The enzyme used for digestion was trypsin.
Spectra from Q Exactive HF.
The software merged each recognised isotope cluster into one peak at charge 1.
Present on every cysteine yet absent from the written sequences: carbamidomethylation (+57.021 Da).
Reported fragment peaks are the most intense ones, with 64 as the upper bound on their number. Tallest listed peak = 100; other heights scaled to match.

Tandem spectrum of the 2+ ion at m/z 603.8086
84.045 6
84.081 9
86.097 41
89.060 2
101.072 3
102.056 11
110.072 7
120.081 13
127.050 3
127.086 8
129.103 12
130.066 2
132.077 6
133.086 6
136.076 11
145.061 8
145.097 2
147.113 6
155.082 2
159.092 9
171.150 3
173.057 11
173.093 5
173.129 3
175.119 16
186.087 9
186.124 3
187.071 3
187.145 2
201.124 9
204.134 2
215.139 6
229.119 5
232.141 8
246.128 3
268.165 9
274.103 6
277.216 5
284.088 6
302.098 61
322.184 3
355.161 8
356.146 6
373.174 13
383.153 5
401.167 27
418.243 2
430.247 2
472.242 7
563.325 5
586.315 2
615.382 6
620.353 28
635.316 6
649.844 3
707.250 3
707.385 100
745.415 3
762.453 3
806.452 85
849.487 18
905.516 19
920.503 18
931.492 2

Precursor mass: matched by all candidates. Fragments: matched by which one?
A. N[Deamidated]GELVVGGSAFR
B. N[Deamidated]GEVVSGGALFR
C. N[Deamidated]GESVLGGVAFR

Option B. Matched b and y ions stand at 5 for A, 10 for B and 5 for C.

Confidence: confident
Explained peaks: 84.045: imm. E-H2O, 86.097: imm. L/I, 102.056: imm. E, 120.081: imm. F, 145.061: a(2), 173.057: b(2), 175.119: y(1), 186.087: int. GGA, 187.071: int. GE, 201.124: int. EV-CO, 229.119: int. EV, 274.103: a(3), 284.088: b(3)-H2O, 302.098: b(3), 322.184: y(2), 373.174: a(4), 383.153: b(4)-H2O, 401.167: b(4), 418.243: y(3)-NH3, 563.325: y(5), 620.353: y(6), 707.385: y(7), 806.452: y(8), 905.516: y(9)